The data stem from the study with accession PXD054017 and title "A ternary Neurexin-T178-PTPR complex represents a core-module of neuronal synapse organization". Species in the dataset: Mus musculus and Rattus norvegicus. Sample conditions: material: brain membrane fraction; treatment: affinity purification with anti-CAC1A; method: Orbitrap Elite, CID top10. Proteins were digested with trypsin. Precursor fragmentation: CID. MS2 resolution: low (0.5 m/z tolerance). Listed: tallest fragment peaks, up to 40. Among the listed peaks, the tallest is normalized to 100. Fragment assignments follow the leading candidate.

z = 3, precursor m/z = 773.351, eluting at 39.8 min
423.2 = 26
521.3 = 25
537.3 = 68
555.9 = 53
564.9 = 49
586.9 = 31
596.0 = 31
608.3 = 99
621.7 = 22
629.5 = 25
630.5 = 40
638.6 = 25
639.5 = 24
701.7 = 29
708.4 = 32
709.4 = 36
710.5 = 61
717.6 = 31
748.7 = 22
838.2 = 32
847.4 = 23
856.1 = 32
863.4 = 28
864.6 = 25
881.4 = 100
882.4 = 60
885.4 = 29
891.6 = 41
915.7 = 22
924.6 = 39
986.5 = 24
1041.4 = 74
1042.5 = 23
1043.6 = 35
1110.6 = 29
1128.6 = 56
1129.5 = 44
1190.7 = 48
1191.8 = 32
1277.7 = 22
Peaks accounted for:
423.2	y3+
537.3	y4+
608.3	y5+
709.4	y6+
881.4	y8+
1041.4	y9+
521.3	y9++
1128.6	y10+
564.9	y10++
638.6	y11++
717.6	y13++
924.6	y17++
885.4	b8+
986.5	b9+
1043.6	b10+
1190.7	b11+
596.0	b11++
1277.7	b12+
856.1	b16++
891.6	b17++
863.4	y8-H2O+
586.9	b11-H2O++
630.5	b12-H2O++
710.5	b13-H2O++
882.4	y8+ 13C
1042.5	y9+ 13C
1129.5	y10+ 13C
1191.8	b11+ 13C
Rank 1: KQTLGQNDTGFSC[+57.0215]DGTANTFR, probability 0.99
Mods: carbamidomethylation on C13
Formula: C95H148N30O36S
Monoisotopic mass: 2317.0393 Da
Matched intensity: 78%
Bond coverage: 11 of 20
Precursor neutral mass: 2317.031 Da
Order taken from the database: K1-L4, G5-D8, D14-G15, T19-R21